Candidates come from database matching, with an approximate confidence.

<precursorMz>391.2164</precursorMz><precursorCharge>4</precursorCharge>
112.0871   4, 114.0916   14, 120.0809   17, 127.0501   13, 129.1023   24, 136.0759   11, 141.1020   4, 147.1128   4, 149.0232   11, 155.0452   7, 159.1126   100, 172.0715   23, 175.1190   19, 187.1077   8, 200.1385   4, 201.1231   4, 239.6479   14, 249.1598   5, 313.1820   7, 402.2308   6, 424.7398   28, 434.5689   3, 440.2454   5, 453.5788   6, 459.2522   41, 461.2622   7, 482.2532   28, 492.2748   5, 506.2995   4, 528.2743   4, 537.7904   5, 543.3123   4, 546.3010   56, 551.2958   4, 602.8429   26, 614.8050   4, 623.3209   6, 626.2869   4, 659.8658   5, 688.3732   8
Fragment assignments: 175.1190 = y1+; 239.6479 = y3++; 424.7398 = y6++; 482.2532 = y7++; 546.3010 = y8++; 602.8429 = y9++; 402.2308 = y9+++; 659.8658 = y10++; 440.2454 = y10+++; 688.3732 = y11++; 459.2522 = y11+++; 492.2748 = y12+++; 187.1077 = b2+; 461.2622 = y3-NH3+; 537.7904 = y8-NH3++; 159.1126 = a2+; 172.0715 = int(GN); 112.0871 = imm(R-NH3); 120.0809 = imm(F)
Best hit: SVGNIKDIQEFRR, 99%
Mods: none; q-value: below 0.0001; From protein: Glutamate receptor 3 (Gria3, Q9Z2W9); Residues: 186-198; Protein's organism: Mus musculus; Order taken from the database: I8-E10, F11-R12

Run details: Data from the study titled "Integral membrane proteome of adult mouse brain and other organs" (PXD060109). The biological material was derived from Mus musculus. The sample: genotype: wild type; material: forebrain; extract: integral membrane fraction (carbonate-extracted); time: adult. Proteins were proteolysed with trypsin.